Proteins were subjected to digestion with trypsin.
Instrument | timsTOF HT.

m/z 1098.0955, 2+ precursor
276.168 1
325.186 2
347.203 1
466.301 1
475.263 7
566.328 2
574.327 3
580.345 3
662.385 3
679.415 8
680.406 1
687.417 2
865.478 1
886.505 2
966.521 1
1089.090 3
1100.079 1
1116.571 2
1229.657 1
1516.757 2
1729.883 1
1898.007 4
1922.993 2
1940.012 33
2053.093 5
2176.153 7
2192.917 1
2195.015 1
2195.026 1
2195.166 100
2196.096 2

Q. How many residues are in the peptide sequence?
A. 21 residues long.

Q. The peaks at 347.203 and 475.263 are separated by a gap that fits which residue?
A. The separation is 128.060, consistent with glutamine (Q) at residue mass 128.059.

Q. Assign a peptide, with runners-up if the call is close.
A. AALPLNVGETIDDQALVQATR
Confidence: 0.99
Next best: none

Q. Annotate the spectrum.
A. 2195.166 [precursor] | 1940.012 [y18] | 679.415 [b7] | 475.263 [y4] | 2053.093 [y19] | 580.345 [b6] | 1089.090 [precursor-H2O++] | 662.385 [b7-NH3] | 574.327 [y5] | 1922.993 [y18-NH3] | 1516.757 [y14] | 687.417 [y6] | 1116.571 [y10] | 886.505 [y8] | 325.186 [PLN internal] | 1729.883 [y16] | 466.301 [b5] | 966.521 [b10] | 865.478 [b9] | 276.168 [y2] | 347.203 [y3] | 1229.657 [y11]

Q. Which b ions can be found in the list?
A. b5, b6, b7, b9 and b10.

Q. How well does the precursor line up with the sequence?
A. The expected m/z is 1098.0870, making the error +7.8 ppm.

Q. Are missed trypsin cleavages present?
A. Missed sites: 0.

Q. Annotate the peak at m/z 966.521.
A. Peak m/z 966.521 -> b10: the first 10 residues (AALPLNVGET), charge 1+.